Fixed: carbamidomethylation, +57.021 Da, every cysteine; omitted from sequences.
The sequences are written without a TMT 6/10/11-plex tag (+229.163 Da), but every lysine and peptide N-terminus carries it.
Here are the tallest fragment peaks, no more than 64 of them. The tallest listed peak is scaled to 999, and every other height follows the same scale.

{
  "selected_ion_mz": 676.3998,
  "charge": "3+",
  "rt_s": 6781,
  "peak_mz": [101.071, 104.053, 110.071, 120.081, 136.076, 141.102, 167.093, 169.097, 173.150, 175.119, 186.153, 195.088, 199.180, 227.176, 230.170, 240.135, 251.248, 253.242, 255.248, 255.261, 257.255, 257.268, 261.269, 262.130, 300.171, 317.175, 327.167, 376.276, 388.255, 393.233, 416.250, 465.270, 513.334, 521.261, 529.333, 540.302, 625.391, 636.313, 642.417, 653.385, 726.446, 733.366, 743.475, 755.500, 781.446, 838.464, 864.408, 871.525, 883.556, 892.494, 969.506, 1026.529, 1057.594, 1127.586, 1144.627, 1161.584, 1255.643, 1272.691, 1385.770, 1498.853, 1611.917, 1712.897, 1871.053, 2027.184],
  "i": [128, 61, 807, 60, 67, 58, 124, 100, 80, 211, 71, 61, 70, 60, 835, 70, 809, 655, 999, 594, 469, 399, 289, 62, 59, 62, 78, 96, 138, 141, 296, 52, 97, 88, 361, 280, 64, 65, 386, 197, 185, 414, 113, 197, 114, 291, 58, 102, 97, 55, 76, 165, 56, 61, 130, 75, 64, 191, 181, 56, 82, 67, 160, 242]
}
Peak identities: 175.119: y1 +R, 743.475: y4 +PNK, 871.525: y5 +Q, 1057.594: y7 +GE, 1144.627: y8 +S, 1272.691: y9 +Q, 1385.770: y10 +L, 1498.853: y11 +L, 416.250: b1 +W, 529.333: b2 +L, 642.417: b3 +L, 755.500: b4 +L, 883.556: b5 +Q, 726.446: y4-NH3, 388.255: a1, 2027.184: parent, 101.071: immonium Q, 230.170: tag ion
Assignment: WLLLQSGEQPNKR, 99%
Modifications: only the fixed ones; Theoretical neutral mass: 2026.1729 Da; Bond coverage: 9 of 12; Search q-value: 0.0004; Organism: Cyprinodon variegatus; Order not fixed by the main ion series: G7-E8, P10-K12
Looks chimeric with: YFIQGMGHMPAASMTR (3+, m/z 676.33): 540.302: b2, 636.313: y6, 653.385: b3, 733.366: y7, 781.446: b4, 838.464: b5, 864.408: y8, 969.506: b6, 1026.529: b7

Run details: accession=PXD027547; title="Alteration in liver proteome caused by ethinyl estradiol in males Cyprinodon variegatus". The sample material stems from Cyprinodon variegatus. Conditions of this sample: run type: fraction series; material: liver; sex: male; TMT mix: 5 ethinyl estradiol 100 ng/L pools and 5 solvent control (DMSO) pools; time: 7 days exposure. Enzyme used for proteolysis: trypsin. Instrument | LTQ Orbitrap Elite.